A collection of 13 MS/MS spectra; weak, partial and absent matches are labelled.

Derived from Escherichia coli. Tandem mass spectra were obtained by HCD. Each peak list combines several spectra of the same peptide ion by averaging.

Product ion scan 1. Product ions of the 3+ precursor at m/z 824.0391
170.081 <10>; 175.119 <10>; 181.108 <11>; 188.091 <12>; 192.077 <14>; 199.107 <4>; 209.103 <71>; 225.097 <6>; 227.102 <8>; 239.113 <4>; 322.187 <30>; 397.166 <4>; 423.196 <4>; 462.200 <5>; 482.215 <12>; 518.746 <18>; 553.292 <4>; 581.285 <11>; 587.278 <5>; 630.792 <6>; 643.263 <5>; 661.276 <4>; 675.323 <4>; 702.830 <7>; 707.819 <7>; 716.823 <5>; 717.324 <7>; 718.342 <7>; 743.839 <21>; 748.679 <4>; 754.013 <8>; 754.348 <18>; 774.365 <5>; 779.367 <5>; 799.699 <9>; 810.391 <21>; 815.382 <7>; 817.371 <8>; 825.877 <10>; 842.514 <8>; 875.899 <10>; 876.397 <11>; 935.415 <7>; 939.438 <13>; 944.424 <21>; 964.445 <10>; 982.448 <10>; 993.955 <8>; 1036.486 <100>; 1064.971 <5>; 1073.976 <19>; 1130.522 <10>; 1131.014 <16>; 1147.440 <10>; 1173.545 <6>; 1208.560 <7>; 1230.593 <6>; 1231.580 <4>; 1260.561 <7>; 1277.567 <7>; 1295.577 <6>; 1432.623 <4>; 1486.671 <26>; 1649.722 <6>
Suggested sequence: SHIC[Carbamyl]VHTYPESHPEGGLC[Carbamidomethyl]TFR [99%]
From protein: S-adenosylmethionine decarboxylase proenzyme (speD, P0A7F6)
Annotation: y1 = 175.12, PE-28 internal = 199.11, b2 = 225.10, PE internal = 227.10, HT internal = 239.11, y2 = 322.19, HIC[Carbamyl] internal = 397.17, y9^2+ = 518.75, y10^2+ = 587.28, y11^2+ = 630.79, y13^2+ = 743.84, y7 = 810.39, y15^2+ = 875.90, y15^2+ M+1 = 876.40, b17-18^2+ = 935.42, y8 = 939.44, b17^2+ = 944.42, y17^2+ = 993.96, y9 = 1036.49, y10 = 1173.55, y13 = 1486.67, y14 = 1649.72

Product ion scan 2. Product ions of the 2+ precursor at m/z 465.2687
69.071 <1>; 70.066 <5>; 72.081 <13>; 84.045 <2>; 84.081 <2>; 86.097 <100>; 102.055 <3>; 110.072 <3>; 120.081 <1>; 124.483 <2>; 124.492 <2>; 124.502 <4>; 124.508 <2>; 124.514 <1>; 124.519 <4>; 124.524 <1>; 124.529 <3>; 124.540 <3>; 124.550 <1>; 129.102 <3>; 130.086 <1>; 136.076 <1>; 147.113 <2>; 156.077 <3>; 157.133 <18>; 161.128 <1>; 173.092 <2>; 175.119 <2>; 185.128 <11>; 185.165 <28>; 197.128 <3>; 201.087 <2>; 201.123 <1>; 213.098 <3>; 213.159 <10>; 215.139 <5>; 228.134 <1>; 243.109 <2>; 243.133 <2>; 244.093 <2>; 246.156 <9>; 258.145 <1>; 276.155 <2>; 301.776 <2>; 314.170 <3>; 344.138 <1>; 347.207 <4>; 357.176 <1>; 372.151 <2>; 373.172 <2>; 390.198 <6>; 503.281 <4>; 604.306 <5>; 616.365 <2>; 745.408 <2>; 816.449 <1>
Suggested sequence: LAELLNEK [99%]
From protein: ATP-dependent RNA helicase HrpB (hrpB, P37024)
Annotation: immonium E-18 = 84.05, immonium K-17 = 84.08, immonium L/I = 86.10, immonium E = 102.06, y1-18 = 129.10, y1-17 = 130.09, y1 = 147.11, a2 = 157.13, AE-28 internal = 173.09, b2 = 185.13, AE internal = 201.09, EL-28 internal = 215.14, LN internal = 228.13, EL internal = 243.13, NE internal = 244.09, y2-18 = 258.15, y2 = 276.16, b3 = 314.17, LNE internal = 357.18, y3-17 = 373.17, y3 = 390.20, y4 = 503.28, y5 = 616.37, y6 = 745.41, y7 = 816.45

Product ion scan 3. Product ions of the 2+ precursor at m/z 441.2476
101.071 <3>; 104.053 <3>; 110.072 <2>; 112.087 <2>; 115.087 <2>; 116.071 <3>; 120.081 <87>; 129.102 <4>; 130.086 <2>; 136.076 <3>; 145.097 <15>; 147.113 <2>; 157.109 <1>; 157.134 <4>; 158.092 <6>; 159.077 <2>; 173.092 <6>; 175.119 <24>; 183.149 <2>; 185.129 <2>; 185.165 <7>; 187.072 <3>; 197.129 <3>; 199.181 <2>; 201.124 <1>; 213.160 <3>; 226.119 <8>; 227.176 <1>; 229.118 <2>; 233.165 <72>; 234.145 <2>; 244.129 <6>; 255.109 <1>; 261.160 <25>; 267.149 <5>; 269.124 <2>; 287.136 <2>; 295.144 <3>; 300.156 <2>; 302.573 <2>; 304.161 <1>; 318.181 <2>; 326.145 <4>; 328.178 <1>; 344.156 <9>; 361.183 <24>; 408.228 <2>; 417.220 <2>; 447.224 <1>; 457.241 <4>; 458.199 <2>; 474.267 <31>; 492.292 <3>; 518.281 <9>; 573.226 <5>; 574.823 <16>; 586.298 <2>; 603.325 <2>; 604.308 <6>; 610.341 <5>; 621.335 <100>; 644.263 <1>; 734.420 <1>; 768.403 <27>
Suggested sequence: LFFLGER [99%]
Annotation: immonium R-17 = 112.09, immonium F = 120.08, y1-18 = 157.11, y1-17 = 158.09, GE-28 internal = 159.08, y1 = 175.12, GE internal = 187.07, a2 = 233.17, b2 = 261.16, FF-28 internal = 267.15, y2-17 = 287.14, FF internal = 295.14, LGE internal = 300.16, y2 = 304.16, FLG internal = 318.18, y3-17 = 344.16, y3 = 361.18, b3 = 408.23, FLGE internal = 447.22, y4-17 = 457.24, y4 = 474.27, y5-18 = 603.33, y5-17 = 604.31, y5 = 621.34, y6 = 768.40

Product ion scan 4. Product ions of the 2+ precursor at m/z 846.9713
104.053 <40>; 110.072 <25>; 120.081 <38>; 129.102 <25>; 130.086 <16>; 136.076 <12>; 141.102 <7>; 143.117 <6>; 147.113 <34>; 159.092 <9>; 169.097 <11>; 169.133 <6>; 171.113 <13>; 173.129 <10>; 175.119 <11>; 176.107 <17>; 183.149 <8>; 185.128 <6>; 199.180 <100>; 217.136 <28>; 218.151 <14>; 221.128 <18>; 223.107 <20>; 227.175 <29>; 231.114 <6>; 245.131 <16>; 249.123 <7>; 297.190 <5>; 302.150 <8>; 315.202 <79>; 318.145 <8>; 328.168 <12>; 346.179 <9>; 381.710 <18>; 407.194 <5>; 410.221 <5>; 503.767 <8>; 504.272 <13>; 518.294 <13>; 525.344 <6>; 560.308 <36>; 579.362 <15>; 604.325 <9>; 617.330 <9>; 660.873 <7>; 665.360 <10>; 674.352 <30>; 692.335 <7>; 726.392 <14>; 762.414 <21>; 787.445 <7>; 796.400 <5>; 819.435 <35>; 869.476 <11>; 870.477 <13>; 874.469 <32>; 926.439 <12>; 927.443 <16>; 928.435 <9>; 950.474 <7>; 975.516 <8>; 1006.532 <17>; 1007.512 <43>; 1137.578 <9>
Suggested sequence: IIM[Oxidation]LTVHTENPLPAK [99%]
From protein: Response regulator UvrY (uvrY, P0AED5)
Annotation: immonium M = 104.05, immonium H = 110.07, y1-18 = 129.10, y1-17 = 130.09, y1 = 147.11, a2 = 199.18, y2 = 218.15, b2 = 227.18, y3-18 = 297.19, y3 = 315.20, y9^2+ = 503.77, y5 = 525.34, y8 = 869.48, y9 = 1006.53

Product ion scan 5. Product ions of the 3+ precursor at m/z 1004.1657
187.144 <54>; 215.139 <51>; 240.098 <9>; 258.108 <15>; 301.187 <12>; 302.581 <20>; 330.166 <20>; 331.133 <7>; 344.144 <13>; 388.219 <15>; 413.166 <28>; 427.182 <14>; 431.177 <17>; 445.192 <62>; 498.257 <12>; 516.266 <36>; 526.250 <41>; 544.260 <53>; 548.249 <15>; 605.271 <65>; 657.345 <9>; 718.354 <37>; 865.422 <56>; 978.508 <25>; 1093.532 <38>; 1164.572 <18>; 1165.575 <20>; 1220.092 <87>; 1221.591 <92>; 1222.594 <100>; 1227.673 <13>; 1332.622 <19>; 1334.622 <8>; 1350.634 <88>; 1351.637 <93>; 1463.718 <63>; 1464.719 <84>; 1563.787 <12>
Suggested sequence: YAVVDDGKRTLDDVIEGADIFLGC[Carbamidomethyl]SGPK [90%]
From protein: NADP-dependent malic enzyme (maeB, P76558)
Annotation: TL-28 internal = 187.14, TL internal = 215.14, EGA-18 internal = 240.10, EGA internal = 258.11, y3 = 301.19, TLD internal = 330.17, LDD internal = 344.14, y4 = 388.22, TLDD internal = 445.19, y5 = 548.25, y6 = 605.27, y7 = 718.35, y8 = 865.42, y9 = 978.51, y10 = 1093.53, y11 = 1164.57, y11 M+1 = 1165.58, y12 = 1221.59, y12 M+1 = 1222.59, y13-18 = 1332.62, y13 = 1350.63, y13 M+1 = 1351.64, y14 = 1463.72, y14 M+1 = 1464.72

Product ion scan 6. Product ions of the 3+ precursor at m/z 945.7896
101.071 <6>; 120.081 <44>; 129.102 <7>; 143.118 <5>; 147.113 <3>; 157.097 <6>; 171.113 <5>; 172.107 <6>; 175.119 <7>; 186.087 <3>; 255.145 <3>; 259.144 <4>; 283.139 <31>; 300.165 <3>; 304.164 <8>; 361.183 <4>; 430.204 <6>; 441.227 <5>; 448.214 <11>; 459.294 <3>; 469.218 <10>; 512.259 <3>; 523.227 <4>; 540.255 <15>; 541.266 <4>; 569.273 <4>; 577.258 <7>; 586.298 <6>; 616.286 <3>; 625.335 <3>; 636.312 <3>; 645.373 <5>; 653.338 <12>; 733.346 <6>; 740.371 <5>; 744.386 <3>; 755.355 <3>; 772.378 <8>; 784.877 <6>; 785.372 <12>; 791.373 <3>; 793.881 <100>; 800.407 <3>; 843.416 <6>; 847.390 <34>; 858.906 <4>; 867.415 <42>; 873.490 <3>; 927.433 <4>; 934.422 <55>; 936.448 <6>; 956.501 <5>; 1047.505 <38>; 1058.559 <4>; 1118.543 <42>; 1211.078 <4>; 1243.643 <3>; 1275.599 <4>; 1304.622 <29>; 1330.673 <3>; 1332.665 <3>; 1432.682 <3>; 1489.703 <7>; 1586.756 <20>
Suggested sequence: TNDQVIYGNNSLN[Deamidated]ASGQNAEVWAAGLK [35%]; alternatively TNDQVIYGN[Deamidated]NSLNASGQNAEVWAAGLK [25%]; alternatively TNDQVIYGNN[Deamidated]SLNASGQNAEVWAAGLK [25%]
The peaks do not settle the modification site.
Annotation (top candidate): immonium Q = 101.07, y1-18 = 129.10, y1 = 147.11, y5 = 459.29, y6 = 645.37, y8 = 873.49, y10 = 1058.56, y12 = 1243.64, y13 = 1330.67

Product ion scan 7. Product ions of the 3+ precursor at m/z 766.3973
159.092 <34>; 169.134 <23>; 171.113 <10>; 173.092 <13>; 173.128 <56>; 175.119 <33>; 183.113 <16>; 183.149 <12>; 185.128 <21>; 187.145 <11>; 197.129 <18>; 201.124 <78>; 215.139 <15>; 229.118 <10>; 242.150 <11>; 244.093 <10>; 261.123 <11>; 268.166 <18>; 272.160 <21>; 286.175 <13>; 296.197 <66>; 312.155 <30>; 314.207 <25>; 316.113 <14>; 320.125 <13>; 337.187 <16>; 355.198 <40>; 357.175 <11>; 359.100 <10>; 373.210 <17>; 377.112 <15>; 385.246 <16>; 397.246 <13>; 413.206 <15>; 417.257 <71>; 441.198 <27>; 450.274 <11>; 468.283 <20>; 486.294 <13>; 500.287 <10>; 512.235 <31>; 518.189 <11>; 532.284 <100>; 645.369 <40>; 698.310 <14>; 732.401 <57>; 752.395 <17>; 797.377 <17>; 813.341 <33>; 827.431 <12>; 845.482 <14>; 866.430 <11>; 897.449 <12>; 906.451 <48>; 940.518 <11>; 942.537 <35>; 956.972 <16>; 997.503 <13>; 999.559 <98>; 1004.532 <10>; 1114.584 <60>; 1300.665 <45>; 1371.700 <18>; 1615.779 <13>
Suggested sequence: LSLATPVDEAWDGPLSLNGK[Carboxymethyl]R [99%]
From protein: ATP phosphoribosyltransferase (hisG, P60757)
Annotation: immonium W = 159.09, PV-28 internal = 169.13, AT internal = 173.09, a2 = 173.13, y1 = 175.12, b2-18 = 183.11, LA internal = 185.13, PV internal = 197.13, b2 = 201.12, GPL internal = 268.17, SLA internal = 272.16, LAT internal = 286.18, b3-18 = 296.20, PVD internal = 312.16, b3 = 314.21, DEA internal = 316.11, GPLS internal = 355.20, SLAT internal = 373.21, b4 = 385.25, TPVD internal = 413.21, PVDE internal = 441.20, b5-18 = 468.28, b5 = 486.29, y9^2+ = 500.29, PVDEA internal = 512.24, y4 = 532.28, y5 = 645.37, PVDEAW internal = 698.31, y6 = 732.40, y7 = 845.48, y16-18^2+ = 897.45, y16^2+ = 906.45, y8 = 942.54, y17^2+ = 956.97, y9 = 999.56, y10 = 1114.58, y11 = 1300.67, y12 = 1371.70, y14 = 1615.78

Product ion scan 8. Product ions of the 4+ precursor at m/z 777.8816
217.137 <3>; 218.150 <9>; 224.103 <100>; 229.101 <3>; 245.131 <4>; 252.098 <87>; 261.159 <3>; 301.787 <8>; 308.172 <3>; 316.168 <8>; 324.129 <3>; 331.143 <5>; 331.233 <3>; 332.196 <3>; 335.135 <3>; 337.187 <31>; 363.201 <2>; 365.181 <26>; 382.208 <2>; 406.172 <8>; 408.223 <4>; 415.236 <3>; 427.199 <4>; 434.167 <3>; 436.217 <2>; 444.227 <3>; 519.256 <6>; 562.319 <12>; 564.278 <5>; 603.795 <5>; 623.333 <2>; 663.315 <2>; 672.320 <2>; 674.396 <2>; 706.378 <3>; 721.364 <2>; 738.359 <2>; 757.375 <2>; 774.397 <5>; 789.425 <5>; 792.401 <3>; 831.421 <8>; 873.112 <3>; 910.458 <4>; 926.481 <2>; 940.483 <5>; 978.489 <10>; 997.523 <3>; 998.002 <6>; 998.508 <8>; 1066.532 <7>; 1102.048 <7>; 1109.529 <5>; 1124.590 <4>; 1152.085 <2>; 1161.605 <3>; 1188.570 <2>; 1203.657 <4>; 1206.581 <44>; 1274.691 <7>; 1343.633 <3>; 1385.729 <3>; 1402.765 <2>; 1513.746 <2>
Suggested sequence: GPLQAM[Oxidation]LVAH[Phospho]DGPVLGLHPMFGPDSGSLAK [90%]
From protein: T-protein (tyrA, P07023)
Annotation: y2 = 218.15, GLH internal = 308.17, y3 = 331.23, y6 = 562.32, y12^2+ = 603.80, y13-18^2+ = 663.32, y13^2+ = 672.32, y15^2+ = 757.38, y8 = 774.40, y9 = 831.42, y19^2+ = 940.48, y10 = 978.49, y20^2+ = 998.00, y20^2+ M+1 = 998.51, y11 = 1109.53, y12-18 = 1188.57, y12 = 1206.58, y13 = 1343.63, y15 = 1513.75

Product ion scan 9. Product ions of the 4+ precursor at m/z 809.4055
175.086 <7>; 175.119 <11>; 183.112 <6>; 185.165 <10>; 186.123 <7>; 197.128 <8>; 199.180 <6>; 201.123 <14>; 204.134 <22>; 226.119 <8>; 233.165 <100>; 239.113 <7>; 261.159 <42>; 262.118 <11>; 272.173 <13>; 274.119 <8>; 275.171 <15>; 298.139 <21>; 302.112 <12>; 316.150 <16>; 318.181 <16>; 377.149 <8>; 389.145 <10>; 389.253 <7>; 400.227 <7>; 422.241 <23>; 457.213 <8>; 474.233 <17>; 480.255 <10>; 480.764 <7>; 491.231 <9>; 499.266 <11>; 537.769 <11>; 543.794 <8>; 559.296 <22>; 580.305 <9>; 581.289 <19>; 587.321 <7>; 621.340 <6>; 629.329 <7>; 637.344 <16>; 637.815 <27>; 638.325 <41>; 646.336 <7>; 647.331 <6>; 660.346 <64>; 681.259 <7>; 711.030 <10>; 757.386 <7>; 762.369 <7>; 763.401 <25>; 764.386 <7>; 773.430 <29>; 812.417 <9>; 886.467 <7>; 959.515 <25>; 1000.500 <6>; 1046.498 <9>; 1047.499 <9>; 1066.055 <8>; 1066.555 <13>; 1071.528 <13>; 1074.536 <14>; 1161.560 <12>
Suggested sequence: M[Oxidation]TEHHETPGLGDKIELRLSDWITHFAGK [85%]
Annotation: y2-18 = 186.12, y2 = 204.13, y3 = 275.17, LSD-18 internal = 298.14, LSD internal = 316.15, SDW internal = 389.15, y4 = 422.24, THFA internal = 457.21, y8^2+ = 480.26, y8^2+ M+1 = 480.76, ITHF internal = 499.27, y9^2+ = 537.77, y5 = 559.30, y10^2+ = 581.29, y11-17^2+ = 629.33, y11^2+ = 637.82, y11^2+ M+1 = 638.33, y6 = 660.35, y13-18^2+ = 763.40, y7 = 773.43, y8 = 959.52, y9 = 1074.54, y10 = 1161.56

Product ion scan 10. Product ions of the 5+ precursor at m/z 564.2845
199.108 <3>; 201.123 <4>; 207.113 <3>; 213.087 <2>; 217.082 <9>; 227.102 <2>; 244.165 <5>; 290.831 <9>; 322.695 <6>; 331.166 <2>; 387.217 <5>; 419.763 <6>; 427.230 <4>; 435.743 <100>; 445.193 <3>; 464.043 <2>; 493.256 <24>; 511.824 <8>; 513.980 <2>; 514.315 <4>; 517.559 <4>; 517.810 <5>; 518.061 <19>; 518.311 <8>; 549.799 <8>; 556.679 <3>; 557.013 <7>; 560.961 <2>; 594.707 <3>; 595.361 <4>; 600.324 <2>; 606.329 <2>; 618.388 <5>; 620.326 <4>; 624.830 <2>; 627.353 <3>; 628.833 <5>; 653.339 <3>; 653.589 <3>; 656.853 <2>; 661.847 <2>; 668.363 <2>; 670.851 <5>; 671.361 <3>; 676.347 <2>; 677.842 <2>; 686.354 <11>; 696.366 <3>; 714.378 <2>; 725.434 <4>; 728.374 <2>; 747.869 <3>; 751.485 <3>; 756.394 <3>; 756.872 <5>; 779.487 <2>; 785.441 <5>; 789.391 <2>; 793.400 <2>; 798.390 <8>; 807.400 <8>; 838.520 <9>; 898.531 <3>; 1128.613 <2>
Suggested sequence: TDLDKLVIEM[Oxidation]ET[Carbamyl]NGTIDPEEAIRR [99%]
From protein: DNA-directed RNA polymerase subunit alpha (rpoA, P0A7Z4)
Annotation: PE-28 internal = 199.11, DP internal = 213.09, b2 = 217.08, PE internal = 227.10, y7^3+ = 290.83, y5^2+ = 322.70, y6^2+ = 387.22, y7-17^2+ = 427.23, y7^2+ = 435.74, b4 = 445.19, y8^2+ = 493.26, y9^2+ = 549.80, y10^2+ = 600.32, y11-17^2+ = 620.33, y5-17 = 627.35, y11^2+ = 628.83, b6-18 = 668.36, PEEAIR internal = 696.37, y6-17 = 756.39, b7 = 785.44, b8 = 898.53

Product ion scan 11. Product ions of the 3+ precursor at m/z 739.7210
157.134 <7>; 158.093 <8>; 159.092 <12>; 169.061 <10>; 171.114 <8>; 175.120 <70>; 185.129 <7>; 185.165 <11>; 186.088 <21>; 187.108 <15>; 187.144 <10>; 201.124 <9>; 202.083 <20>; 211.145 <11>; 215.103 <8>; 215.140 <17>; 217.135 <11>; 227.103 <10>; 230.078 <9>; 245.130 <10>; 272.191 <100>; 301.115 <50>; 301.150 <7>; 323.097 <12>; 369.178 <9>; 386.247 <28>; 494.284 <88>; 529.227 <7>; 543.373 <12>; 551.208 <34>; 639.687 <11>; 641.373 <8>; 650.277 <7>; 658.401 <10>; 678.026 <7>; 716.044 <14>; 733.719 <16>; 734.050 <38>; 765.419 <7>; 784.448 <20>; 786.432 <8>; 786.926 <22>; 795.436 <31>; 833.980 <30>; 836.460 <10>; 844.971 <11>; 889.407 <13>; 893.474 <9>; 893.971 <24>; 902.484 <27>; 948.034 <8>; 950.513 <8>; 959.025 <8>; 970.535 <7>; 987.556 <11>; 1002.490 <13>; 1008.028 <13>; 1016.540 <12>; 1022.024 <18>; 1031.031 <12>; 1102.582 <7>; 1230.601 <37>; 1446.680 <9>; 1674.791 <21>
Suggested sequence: ANDIDVPAALIDSEIDVLRR with a sodium ion in place of a proton (+21.982 Da) (unlocalised) [99%]
From protein: Trigger factor (tig, P0A850)
Annotation: AL-28 internal = 157.13, a2 = 158.09, b2-17 = 169.06, y1 = 175.12, AL internal = 185.13, b2 = 186.09, DV-28 internal = 187.11, ND-28 internal = 202.08, DV internal = 215.10, ND internal = 230.08, y4^2+ = 272.19, b3 = 301.12, y6^2+ = 386.25, y8^2+ = 494.28, y4 = 543.37, b5 = 551.21, y17^3+ = 639.69, y5-17 = 641.37, b6 = 650.28, y5 = 658.40, y18^3+ = 678.03, y19^3+ = 716.04, precursor-18^3+ = 733.72, precursor-17^3+ = 734.05, y14^2+ = 784.45, y15^2+ = 833.98, b9 = 889.41, y16-18^2+ = 893.47, y16-17^2+ = 893.97, y16^2+ = 902.48, y17-17^2+ = 950.51, y17^2+ = 959.03, y8-17 = 970.54, y8 = 987.56, b10 = 1002.49, y18-17^2+ = 1008.03, y18^2+ = 1016.54, b19^2+ = 1022.02, y9 = 1102.58, b12 = 1230.60, b14 = 1446.68, b16 = 1674.79

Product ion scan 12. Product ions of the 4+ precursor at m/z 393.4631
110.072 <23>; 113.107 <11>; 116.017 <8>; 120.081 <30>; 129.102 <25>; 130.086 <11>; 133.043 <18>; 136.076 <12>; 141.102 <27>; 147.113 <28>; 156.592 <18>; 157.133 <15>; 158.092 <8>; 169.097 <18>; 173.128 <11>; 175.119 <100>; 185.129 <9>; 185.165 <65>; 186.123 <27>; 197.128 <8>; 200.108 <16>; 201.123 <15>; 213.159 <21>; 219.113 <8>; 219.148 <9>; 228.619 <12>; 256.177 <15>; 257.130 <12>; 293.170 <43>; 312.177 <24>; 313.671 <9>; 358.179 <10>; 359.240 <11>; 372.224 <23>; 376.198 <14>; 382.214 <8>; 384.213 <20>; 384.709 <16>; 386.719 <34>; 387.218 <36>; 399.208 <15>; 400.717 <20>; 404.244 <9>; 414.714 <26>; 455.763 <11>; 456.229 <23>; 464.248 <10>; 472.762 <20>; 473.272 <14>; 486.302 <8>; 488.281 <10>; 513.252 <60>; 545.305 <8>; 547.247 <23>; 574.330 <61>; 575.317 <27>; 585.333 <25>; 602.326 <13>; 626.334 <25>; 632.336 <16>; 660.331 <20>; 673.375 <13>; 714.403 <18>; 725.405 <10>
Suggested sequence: RVMC[Carbamidomethyl]IK[Carboxymethyl]VLGGSHR [99%]
From protein: Large ribosomal subunit protein uL14 (rplN, P0ADY3)
Annotation: immonium H = 110.07, b2-17^2+ = 120.08, immonium C(cam) = 133.04, y2^2+ = 156.59, y1-17 = 158.09, y1 = 175.12, VL-28 internal = 185.17, y3^2+ = 200.11, VL internal = 213.16, y4^2+ = 228.62, b2 = 256.18, y5^2+ = 257.13, y2 = 312.18, y6^2+ = 313.67, b3 = 387.22, y3 = 399.21, b6-18^2+ = 414.71, y4 = 456.23, b7-18^2+ = 464.25, y5 = 513.25, b4 = 547.25, y6 = 626.33, a5 = 632.34, b5 = 660.33, y7 = 725.41

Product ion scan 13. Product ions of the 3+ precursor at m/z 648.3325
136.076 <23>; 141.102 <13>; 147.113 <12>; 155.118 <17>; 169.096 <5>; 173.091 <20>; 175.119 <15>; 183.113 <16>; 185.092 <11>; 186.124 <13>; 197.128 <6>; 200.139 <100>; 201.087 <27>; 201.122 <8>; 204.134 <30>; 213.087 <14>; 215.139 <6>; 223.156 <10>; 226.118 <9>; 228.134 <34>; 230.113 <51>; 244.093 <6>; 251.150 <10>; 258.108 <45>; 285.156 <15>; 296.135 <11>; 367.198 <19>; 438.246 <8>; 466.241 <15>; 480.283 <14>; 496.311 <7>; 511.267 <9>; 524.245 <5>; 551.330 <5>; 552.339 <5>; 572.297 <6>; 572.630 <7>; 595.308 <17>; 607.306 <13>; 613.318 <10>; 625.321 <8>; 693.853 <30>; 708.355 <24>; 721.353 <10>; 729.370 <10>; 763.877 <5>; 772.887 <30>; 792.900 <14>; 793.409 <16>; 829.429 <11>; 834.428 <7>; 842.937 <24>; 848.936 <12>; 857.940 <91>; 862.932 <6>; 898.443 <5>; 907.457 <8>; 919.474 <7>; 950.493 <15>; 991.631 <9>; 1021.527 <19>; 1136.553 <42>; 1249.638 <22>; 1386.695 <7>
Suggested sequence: NIGISAHIDAGK[Carboxymethyl]TTTTER [90%]
From protein: Elongation factor G (fusA, P0A6M8)
Annotation: y1 = 175.12, a2 = 200.14, b2 = 228.13, b3 = 285.16, y16^3+ = 572.63, y5 = 607.31, y6 = 708.36, y13-17^2+ = 721.35